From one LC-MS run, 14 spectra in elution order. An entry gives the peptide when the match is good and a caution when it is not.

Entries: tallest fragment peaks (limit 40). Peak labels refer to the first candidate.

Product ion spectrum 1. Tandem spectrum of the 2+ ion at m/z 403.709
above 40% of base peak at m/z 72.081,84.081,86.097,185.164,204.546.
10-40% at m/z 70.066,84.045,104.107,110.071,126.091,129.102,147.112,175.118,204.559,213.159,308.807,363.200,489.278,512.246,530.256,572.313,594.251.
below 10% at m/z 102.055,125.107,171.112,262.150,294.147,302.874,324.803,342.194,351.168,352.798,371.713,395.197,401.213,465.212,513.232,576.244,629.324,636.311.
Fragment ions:
y1 +K: 147.11
y2 +M(+15.99): 294.15
y3 +G: 351.17
y4 +N: 465.21
y5 +E: 594.25
b2 +LV: 213.16
y1-18: 129.10
y4-64: 401.21
y5-64: 530.26
y5-18: 576.24
y6-64: 629.32
a2: 185.16
p-17^2: 395.20
V immonium: 72.08
E-18 immonium: 84.05
K-17 immonium: 84.08
L/I immonium: 86.10
E immonium: 102.06
Interpretation: LVENGM(+15.99)K [0.85]
Mods: oxidation on M6 | Elemental formula: C33H59N9O12S | Species: Mus musculus

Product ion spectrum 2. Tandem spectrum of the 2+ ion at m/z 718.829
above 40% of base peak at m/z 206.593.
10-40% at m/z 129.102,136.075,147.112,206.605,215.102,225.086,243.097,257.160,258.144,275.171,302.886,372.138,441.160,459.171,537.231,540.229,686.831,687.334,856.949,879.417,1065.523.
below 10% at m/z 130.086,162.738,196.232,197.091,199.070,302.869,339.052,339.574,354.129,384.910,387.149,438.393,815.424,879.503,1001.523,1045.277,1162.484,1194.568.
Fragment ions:
y1 +K: 147.11
y2 +Q: 275.17
y4 +M(+15.99)D: 537.23
y7 +DKV: 879.42
y9 +SV: 1065.52
y10 +E: 1194.57
b2 +(+26.02)-ES: 243.10
b3 +E: 372.14
b4 +S: 459.17
b10: 1162.48
y1-18: 129.10
y1-17: 130.09
y2-18: 257.16
y2-17: 258.14
y7-64: 815.42
y9-64: 1001.52
b2-18: 225.09
b3-18: 354.13
b4-18: 441.16
b5-18: 540.23
a2: 215.10
p-64^2: 686.83
p-64^2 iso1: 687.33
Interpretation: (+26.02)-ESESVDKVM(+15.99)DQK [0.90]
Mods: an acetaldehyde adduct on the N-terminus and oxidation on M9 | Species: Mus musculus

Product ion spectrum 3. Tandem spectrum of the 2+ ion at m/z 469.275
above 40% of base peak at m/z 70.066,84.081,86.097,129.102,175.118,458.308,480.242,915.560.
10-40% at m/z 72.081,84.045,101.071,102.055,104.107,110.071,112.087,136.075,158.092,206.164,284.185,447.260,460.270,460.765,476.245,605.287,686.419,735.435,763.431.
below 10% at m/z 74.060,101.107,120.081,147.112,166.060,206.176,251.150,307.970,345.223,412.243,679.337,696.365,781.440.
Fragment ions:
y1 +R: 175.12
y3 +GI: 345.22
y4 +I: 458.31
y6 +TD(+21.98): 696.37
b4: 480.24
b7 +IGI: 763.43
y1-17: 158.09
y6-17: 679.34
a1: 101.11
a7: 735.44
p-18^2: 460.27
p-17^2: 460.77
T immonium: 74.06
K-17 immonium: 84.08
L/I immonium: 86.10
R-17 immonium: 112.09
Interpretation: KLTDIGIR with a sodium ion in place of a proton (+21.982 Da); the site is not settled [0.90]
Species: Mus musculus

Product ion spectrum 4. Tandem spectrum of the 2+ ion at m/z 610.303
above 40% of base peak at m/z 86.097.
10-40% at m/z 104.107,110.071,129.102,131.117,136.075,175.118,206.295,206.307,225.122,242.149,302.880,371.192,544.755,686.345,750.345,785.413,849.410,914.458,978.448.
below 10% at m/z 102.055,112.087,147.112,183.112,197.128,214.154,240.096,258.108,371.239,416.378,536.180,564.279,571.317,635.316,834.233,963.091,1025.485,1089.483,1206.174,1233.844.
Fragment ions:
y1 +R: 175.12
y4 +Q(+0.98)M(+15.99)L: 564.28
y5 +A: 635.32
y6 +D: 750.35
y7 +V: 849.41
y8 +E: 978.45
b2 +IQ: 242.15
b3 +E: 371.19
y3-64: 371.24
y5-64: 571.32
y6-64: 686.35
y7-64: 785.41
y8-64: 914.46
y9-17: 1089.48
y9-18^2: 544.76
b2-17: 225.12
a2: 214.15
int QE-18: 240.10
int QE: 258.11
L/I immonium: 86.10
E immonium: 102.06
R-17 immonium: 112.09
Interpretation: IQEVDAQ(+0.98)M(+15.99)LR [0.95]
Mods: deamidation on Q7 and oxidation on M8 | Elemental formula: C50H86N14O19S | Species: Mus musculus

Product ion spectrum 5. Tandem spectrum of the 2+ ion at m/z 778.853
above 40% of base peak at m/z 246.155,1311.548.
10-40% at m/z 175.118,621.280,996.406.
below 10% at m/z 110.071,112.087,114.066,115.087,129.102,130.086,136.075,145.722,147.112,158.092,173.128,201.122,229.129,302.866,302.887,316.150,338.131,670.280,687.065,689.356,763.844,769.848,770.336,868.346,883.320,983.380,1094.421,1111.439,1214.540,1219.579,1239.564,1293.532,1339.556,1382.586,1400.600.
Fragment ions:
y1 +R: 175.12
y2 +A: 246.16
y6: 689.36
y10: 1219.58
b2 +SL: 201.12
b3 +D(+21.98): 338.13
b7: 868.35
b8 +Q: 996.41
b11 +LSD: 1311.55
b12 +A: 1382.59
y1-17: 158.09
y2-17: 229.13
y11-17: 1339.56
y11-17^2: 670.28
b11-18: 1293.53
a2: 173.13
p-18^2: 769.85
p-17^2: 770.34
int LSD: 316.15
R-17 immonium: 112.09
Interpretation: SLDIQC(+57.02)EQLSDAR with a sodium ion in place of a proton (+21.982 Da); the site is not settled [0.90]
Species: Mus musculus

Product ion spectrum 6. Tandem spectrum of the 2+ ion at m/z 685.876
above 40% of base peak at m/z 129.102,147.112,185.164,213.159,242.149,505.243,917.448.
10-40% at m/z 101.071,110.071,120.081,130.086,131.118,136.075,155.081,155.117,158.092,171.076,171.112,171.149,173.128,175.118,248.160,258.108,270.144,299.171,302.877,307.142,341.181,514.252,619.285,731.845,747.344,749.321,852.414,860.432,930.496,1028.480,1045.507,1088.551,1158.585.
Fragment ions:
y1 +K: 147.11
y2 +C(+57.02): 307.14
y4 +PT: 505.24
y5 +N: 619.29
y6 +Q: 747.34
y7 +L: 860.43
y8 +G: 917.45
y9 +Q: 1045.51
y10 +L: 1158.59
b2 +LV: 213.16
y1-18: 129.10
y1-17: 130.09
y9-17: 1028.48
y9-18^2: 514.25
a2: 185.16
int GL: 171.11
int LQ: 242.15
int LQG: 299.17
Q immonium: 101.07
Interpretation: LVLQGLQNPTC(+57.02)K [0.99]
Mods: carbamidomethylation on C11 | Elemental formula: C59H103N17O18S | Species: Mus musculus

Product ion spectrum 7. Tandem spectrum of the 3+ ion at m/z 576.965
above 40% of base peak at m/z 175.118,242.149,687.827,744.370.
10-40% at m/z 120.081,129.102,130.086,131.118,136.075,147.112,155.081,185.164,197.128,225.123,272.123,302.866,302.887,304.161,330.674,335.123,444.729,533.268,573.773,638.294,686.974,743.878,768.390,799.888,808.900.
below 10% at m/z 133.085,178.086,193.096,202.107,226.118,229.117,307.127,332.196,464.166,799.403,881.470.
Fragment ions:
y1 +R: 175.12
y2 +E: 304.16
y5^2 +RAQ(+0.98): 330.67
y7^2 +LD: 444.73
y9^2 +EE: 573.77
y10^2 +E: 638.29
y11^2 +V: 687.83
y12^2 +L: 744.37
b2 +IQ: 242.15
y13-17^2: 799.89
b2-17: 225.12
int VE: 229.12
Interpretation: IQLVEEELDRAQ(+0.98)ER [0.98]
Mods: deamidation on Q12 | Elemental formula: C72H121N21O28

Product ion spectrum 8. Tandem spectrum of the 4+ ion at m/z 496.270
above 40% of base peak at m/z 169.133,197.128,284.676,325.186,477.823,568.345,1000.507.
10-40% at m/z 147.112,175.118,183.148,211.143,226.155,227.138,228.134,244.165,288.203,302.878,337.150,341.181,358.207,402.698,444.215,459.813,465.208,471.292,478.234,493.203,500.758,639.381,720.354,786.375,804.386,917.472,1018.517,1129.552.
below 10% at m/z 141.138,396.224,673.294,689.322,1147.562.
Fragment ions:
y1 +K: 147.11
y2 +P: 244.17
y3 +N: 358.21
y4 +L: 471.29
y5 +P: 568.35
y5^2: 284.68
y6 +A: 639.38
b2 +(+26.02)-VA: 197.13
b6: 689.32
b7 +P: 786.38
b8^2 +T: 444.22
b9 +L: 1000.51
b9^2: 500.76
y2-18: 226.16
y2-17: 227.14
y3-17: 341.18
a2: 169.13
int PL-28: 183.15
int PL: 211.14
int LN: 228.13
int PLN: 325.19
int APLN: 396.22
int EHPT: 465.21
int PEEH: 493.20
Interpretation: (+26.02)-VAPEEHPTLLTEAPLNPK [0.90]
Mods: an acetaldehyde adduct on the N-terminus

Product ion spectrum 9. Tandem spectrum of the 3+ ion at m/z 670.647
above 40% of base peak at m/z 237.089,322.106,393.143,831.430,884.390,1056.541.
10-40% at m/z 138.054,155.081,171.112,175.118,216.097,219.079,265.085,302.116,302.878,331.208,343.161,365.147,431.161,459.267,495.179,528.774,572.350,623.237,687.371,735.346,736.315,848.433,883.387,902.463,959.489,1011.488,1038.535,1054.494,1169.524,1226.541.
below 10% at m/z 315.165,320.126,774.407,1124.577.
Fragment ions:
y1 +R: 175.12
y3 +GV: 331.21
y4 +Q: 459.27
y5 +L: 572.35
y6 +D: 687.37
y7 +S: 774.41
y8 +G: 831.43
y9 +A: 902.46
y10 +G: 959.49
y11 +P: 1056.54
y11^2: 528.77
b2 +C(+47.98)I: 265.09
b3 +G: 322.11
b4 +A: 393.14
y11-18: 1038.54
a2: 237.09
a4: 365.15
int PG: 155.08
int IG: 171.11
int AGS: 216.10
int AM(+15.99): 219.08
int AM(+15.99)T-18: 302.12
int AM(+15.99)T: 320.13
Interpretation: C(+47.98)IGAIAM(+15.99)TEPGAGSDLQGVR [0.85]
Mods: trioxidation on C1 and oxidation on M7 | Elemental formula: C80H136N24O32S2 | Species: Mus musculus

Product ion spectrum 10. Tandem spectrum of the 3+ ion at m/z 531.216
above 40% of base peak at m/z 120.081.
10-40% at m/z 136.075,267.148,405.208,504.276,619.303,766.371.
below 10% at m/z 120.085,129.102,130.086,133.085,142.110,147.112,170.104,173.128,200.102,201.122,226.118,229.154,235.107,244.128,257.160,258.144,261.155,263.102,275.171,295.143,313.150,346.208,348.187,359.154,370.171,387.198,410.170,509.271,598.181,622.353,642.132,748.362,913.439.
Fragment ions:
y1 +K: 147.11
y2 +Q: 275.17
y3 +A: 346.21
y4 +Y: 509.27
y5 +L: 622.35
b2 +SI: 201.12
y1-18: 129.10
y1-17: 130.09
y2-18: 257.16
y2-17: 258.14
a2: 173.13
Y immonium: 136.08
Interpretation: SIDDLEDELYAQK + an iron(III) ion in place of three protons (+52.911 Da) (site open) [0.75]

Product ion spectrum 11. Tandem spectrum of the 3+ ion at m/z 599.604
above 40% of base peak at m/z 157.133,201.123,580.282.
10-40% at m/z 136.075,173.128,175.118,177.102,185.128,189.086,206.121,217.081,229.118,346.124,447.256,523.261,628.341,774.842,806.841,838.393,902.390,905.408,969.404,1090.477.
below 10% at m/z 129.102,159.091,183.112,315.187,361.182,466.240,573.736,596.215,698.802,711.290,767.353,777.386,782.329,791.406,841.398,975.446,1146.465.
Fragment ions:
y8: 902.39
y12^2: 698.80
y14^2 +SE: 806.84
b2 +AI: 185.13
y2-18: 201.12
y7-64: 767.35
y8-64: 838.39
y9-64: 975.45
y10-64: 1090.48
y14-64^2: 774.84
a2: 157.13
int SEE: 346.12
Interpretation: AISEELDHALNDM(+15.99)TSI plus a sodium ion in place of a proton (+21.982 Da), site not determined [0.25]

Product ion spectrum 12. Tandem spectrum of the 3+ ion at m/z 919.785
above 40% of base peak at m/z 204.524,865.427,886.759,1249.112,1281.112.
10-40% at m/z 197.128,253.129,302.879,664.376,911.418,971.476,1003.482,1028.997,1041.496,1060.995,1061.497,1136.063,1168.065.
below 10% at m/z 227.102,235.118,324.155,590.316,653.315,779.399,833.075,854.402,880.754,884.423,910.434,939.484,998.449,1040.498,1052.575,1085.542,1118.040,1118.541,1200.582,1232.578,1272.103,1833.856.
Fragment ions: none
Interpretation: unknown

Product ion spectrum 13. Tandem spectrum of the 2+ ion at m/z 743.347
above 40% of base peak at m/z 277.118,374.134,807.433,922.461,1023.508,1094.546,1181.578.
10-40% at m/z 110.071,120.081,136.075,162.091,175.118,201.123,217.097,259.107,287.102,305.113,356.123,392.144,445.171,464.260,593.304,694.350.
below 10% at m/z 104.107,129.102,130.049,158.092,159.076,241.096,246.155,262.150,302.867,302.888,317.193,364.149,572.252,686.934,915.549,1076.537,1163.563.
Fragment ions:
y1 +R: 175.12
y2 +A: 246.16
y3 +A: 317.19
y4 +F: 464.26
y5 +E: 593.30
y6 +T: 694.35
y7 +L: 807.43
y8 +D: 922.46
y9 +T: 1023.51
y10 +A: 1094.55
y11 +S: 1181.58
b2 +(+42.01)-DF: 305.11
b3 +S: 392.14
y1-17: 158.09
y10-18: 1076.54
y11-18: 1163.56
b2-18: 287.10
b3-18: 374.13
b4-18: 445.17
a1: 130.05
a2: 277.12
a3: 364.15
int SA: 159.08
F immonium: 120.08
Interpretation: (+42.01)-DFSATDLTEFAAR [0.80]

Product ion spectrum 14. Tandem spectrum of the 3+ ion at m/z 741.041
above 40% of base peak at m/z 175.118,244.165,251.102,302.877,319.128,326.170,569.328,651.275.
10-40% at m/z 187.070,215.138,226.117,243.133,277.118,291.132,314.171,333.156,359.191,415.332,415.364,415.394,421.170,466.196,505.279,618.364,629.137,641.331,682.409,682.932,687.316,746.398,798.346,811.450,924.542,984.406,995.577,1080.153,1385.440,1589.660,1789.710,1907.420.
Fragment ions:
y2 +PK: 244.17
y3 +D: 359.19
y5 +PI: 569.33
y6 +L: 682.41
y7 +E: 811.45
y8 +I: 924.54
y9 +A: 995.58
b2 +(+26.02)-EY: 319.13
b3 +F: 466.20
b5 +GQ: 651.28
b6 +F: 798.35
b8 +GE: 984.41
a2: 291.13
int GE: 187.07
int EI-28: 215.14
int EI: 243.13
int IEA: 314.17
int PID: 326.17
int FGQ: 333.16
Interpretation: (+26.02)-EYFGQFGEIEAIELPIDPK [0.90]
Mods: an acetaldehyde adduct on the N-terminus | Species: Mus musculus

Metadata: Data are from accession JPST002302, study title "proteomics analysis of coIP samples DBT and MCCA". organism=Mus musculus. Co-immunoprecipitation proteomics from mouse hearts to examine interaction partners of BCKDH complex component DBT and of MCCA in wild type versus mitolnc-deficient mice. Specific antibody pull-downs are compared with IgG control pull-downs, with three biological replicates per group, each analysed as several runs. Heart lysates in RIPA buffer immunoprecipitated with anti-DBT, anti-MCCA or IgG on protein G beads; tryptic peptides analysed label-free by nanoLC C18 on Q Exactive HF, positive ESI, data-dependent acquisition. Sample conditions: treatment: anti-MCCA antibody pull-down. Protease for the digest: trypsin. Fragmented by HCD.